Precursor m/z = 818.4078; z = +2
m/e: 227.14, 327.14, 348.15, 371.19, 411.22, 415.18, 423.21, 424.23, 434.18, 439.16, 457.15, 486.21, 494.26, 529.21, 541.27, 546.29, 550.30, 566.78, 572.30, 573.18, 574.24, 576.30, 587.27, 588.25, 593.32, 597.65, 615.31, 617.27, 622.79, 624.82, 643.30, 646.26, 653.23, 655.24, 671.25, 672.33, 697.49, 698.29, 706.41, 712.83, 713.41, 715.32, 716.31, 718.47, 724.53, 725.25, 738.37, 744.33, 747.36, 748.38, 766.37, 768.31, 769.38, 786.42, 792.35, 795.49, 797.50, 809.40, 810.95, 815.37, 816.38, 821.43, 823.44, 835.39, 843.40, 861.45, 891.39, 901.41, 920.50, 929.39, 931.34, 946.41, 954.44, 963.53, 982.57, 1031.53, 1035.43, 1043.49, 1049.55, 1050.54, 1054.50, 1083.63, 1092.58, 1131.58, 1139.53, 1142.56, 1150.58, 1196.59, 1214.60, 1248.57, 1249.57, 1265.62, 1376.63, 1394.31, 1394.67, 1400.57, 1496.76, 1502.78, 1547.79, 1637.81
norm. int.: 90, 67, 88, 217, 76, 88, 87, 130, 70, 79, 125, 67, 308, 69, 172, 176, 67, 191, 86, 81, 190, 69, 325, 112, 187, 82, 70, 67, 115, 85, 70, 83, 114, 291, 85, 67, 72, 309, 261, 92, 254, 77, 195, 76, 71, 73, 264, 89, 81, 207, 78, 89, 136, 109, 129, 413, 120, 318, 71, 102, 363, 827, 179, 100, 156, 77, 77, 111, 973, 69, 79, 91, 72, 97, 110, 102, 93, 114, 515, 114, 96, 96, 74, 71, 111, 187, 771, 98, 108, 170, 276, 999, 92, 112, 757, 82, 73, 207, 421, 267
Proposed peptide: AAVEDTEVDLVAFEK (0.99)
Formula: C72H114N16O27
Monoisotopic mass: 1634.8039 Da
Precursor mass error: -1.8 ppm
Cleavages seen: 11 of 14
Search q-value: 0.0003
Measured neutral mass: 1634.801 Da
Residues whose order the peaks leave open: F13-K15
Peak identities: [(348.15, "internal AFE"), (371.19, "b4"), (411.22, "y7++"), (423.21, "y3"), (486.21, "b5"), (494.26, "y4"), (576.30, "y5-NH3"), (587.27, "b6"), (593.32, "y5"), (698.29, "b7-H2O"), (706.41, "y6"), (716.31, "b7"), (738.37, "y13-H2O++"), (747.36, "y13++"), (809.40, "precursor-H2O++"), (815.37, "b8"), (821.43, "y7"), (920.50, "y8"), (1031.53, "y9-H2O"), (1043.49, "b10"), (1049.55, "y9"), (1142.56, "b11"), (1150.58, "y10"), (1248.57, "y11-NH3"), (1265.62, "y11"), (1376.63, "y12-H2O"), (1394.67, "y12")]

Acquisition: The enzyme used for digestion was trypsin. Source instrument: timsTOF Pro.